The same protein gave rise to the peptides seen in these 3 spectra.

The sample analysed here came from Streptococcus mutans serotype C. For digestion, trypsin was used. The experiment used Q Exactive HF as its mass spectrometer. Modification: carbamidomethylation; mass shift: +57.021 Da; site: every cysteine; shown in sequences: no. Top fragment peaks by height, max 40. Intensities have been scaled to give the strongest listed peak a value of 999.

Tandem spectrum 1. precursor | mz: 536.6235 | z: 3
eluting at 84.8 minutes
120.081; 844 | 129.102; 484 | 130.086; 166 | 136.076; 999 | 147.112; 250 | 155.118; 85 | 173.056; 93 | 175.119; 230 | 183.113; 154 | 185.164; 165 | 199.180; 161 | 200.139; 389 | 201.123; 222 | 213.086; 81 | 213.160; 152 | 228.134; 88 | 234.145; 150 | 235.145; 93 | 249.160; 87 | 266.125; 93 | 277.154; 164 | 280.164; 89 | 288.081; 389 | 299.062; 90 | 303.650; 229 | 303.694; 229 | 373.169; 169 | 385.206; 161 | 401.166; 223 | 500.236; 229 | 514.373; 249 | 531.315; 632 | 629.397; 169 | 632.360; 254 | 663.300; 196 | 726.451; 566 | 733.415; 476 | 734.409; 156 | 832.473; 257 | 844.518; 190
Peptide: DGDLVYIVTTPTVSK
Probability: 99%
Interpreted peaks: y1 = 147.112 | y2 = 234.145 | y5 = 531.315 | y6 = 632.360 | y7 = 733.415 | y8 = 832.473 | b2 = 173.056 | b3 = 288.081 | b4 = 401.166 | b5 = 500.236 | b6 = 663.300 | y1-H2O = 129.102 | y1-NH3 = 130.086 | a4 = 373.169 | VT-H2O internal = 183.113 | LV-CO internal = 185.164 | VT internal = 201.123 | LV internal = 213.160 | YI-CO internal = 249.160 | YI internal = 277.154 | GDLV internal = 385.206 | Y immonium = 136.076

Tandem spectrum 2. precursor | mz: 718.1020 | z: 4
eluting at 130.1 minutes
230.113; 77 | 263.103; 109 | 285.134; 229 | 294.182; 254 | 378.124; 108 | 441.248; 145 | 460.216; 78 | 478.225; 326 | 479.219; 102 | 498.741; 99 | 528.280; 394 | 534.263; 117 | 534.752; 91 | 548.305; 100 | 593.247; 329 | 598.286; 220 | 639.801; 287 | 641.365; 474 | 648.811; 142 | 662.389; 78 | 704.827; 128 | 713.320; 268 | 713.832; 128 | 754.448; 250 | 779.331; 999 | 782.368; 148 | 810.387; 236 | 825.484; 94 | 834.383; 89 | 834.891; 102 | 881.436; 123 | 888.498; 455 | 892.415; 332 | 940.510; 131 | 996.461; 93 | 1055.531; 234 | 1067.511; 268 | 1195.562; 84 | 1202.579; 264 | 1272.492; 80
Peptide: FHNFHVVDAQTEIEFDDAIISFFK
Probability: 99%
Interpreted peaks: y2 = 294.182 | y3 = 441.248 | y4 = 528.280 | y5 = 641.365 | y6 = 754.448 | y7 = 825.484 | y8 = 940.510 | y9 = 1055.531 | b2 = 285.134 | b6 = 782.368 | b7 = 881.436 | b8 = 996.461 | b8 2+ = 498.741 | b9 = 1067.511 | b9 2+ = 534.263 | b10 = 1195.562 | b10 2+ = 598.286 | b11 2+ = 648.811 | b12 2+ = 713.320 | b14 2+ = 834.383 | b21 3+ = 810.387 | b11-H2O 2+ = 639.801 | b12-NH3 2+ = 704.827 | prec-NH3 4+ = 713.832 | QT internal = 230.113 | FD internal = 263.103 | b14 2+ isotope = 834.891

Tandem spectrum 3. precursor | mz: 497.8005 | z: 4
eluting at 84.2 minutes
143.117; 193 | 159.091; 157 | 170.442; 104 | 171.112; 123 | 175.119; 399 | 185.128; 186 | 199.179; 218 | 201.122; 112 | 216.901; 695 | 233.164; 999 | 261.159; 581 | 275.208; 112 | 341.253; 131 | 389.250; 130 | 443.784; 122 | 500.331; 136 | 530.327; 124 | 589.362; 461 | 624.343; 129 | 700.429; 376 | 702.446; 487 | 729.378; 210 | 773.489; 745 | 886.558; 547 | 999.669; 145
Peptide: KVLSEDGIFIIALTVNKK
Probability: 99%
Interpreted peaks: y2 = 275.208 | y3 = 389.250 | y5 = 589.362 | y6 = 702.446 | y7 = 773.489 | y8 = 886.558 | y8 2+ = 443.784 | y9 = 999.669 | y9 2+ = 500.331 | b3 = 341.253 | b7 = 729.378 | GI-CO internal = 143.117 | GI internal = 171.112 | IA internal = 185.128 | LS internal = 201.122 | IF-CO internal = 233.164 | IF internal = 261.159

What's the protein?
Ribonuclease J (rnj, A0AAX1K353).

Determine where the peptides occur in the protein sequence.
FHNFHVVDAQTEIEFDDAIISFFK (112-135), DGDLVYIVTTPTVSK (321-335), KVLSEDGIFIIALTVNKK (457-474).

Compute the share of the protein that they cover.
Residue count: 57 covered of 554 total (10%).